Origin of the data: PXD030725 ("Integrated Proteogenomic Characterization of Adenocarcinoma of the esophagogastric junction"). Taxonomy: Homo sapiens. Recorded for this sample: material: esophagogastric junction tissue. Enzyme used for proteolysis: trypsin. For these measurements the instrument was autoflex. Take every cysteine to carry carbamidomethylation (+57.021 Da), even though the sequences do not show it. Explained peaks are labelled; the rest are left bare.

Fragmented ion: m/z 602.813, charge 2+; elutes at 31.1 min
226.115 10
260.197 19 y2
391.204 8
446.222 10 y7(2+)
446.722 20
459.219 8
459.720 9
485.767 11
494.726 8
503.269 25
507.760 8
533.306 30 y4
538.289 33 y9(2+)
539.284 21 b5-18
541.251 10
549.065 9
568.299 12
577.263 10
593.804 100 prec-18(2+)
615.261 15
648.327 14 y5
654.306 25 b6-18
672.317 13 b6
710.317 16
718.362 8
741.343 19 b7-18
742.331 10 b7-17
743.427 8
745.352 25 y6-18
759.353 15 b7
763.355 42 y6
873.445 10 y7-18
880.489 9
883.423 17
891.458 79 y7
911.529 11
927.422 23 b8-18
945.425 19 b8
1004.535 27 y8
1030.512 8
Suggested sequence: EALKDDSWLK (0.99)
Calculated monoisotopic mass: 1203.6136 Da; Share of listed intensity explained: 69%; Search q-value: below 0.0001; Protein match: Malate dehydrogenase, cytoplasmic (MDH1, P40925); Protein positions: 211-220; Protein's organism: Homo sapiens; Neutral mass: 1203.611 Da